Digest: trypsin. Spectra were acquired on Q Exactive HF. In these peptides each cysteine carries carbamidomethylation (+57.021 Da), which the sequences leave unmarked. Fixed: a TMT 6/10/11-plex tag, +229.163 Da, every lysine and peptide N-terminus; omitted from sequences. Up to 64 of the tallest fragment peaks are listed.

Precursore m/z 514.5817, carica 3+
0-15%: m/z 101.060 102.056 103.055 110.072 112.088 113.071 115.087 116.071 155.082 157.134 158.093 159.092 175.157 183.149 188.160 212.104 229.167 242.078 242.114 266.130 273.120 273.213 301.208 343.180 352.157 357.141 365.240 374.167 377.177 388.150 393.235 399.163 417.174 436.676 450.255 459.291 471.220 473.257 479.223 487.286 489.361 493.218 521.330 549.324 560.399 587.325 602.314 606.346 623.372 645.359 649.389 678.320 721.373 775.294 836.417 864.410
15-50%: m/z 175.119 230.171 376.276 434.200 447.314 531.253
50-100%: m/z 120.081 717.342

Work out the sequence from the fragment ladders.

Precursor neutral mass is 1540.723 Da (m/z 514.5817, charge state 3+).

Take water plus a proton (19.018) as the start and read the y series from the C-terminus:
y1 175.119: +156.101 = R
y3 377.177: +202.058 = maybe A + M, or D + S; order not shown
y4 434.200: +57.023 = G
y5 531.253: +97.053 = P
y6 678.320: +147.067 = F
Difference between MH+ and the last y ion: 863.41 = an open gap

The b series goes from the N-terminus, and its starting value is a proton (1.007):
b1 301.208: +300.201 = A with the terminal +229.16
b2 487.286: +186.078 = W
b3 602.314: +115.028 = D
b4 717.342: +115.028 = D
b5 864.410: +147.068 = F

These steps get as far as AWDDFFPG{202.058}R, leaving the gaps open.

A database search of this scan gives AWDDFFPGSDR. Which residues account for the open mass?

SD accounts for the 202.058 gap (calc. 202.059).
The whole peptide comes to 1540.715 Da, against 1540.723 measured.

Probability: 99%
Peak assignments:
| m/z | ion |
|---|---|
| 112.088 | imm R-NH3 |
| 120.081 | imm F |
| 155.082 | internal PG |
| 158.093 | y1-NH3 |
| 159.092 | imm W |
| 175.119 | y1 |
| 230.171 | tag ion |
| 242.114 | internal PGS |
| 266.130 | y5 2+ |
| 273.120 | y2-NH3 |
| 273.213 | a1 |
| 301.208 | b1 |
| 357.141 | internal PGSD |
| 377.177 | y3 |
| 417.174 | y4-NH3 |
| 434.200 | y4 |
| 459.291 | a2 |
| 487.286 | b2 |
| 531.253 | y5 |
| 602.314 | b3 |
| 678.320 | y6 |
| 717.342 | b4 |
| 836.417 | a5 |
| 864.410 | b5 |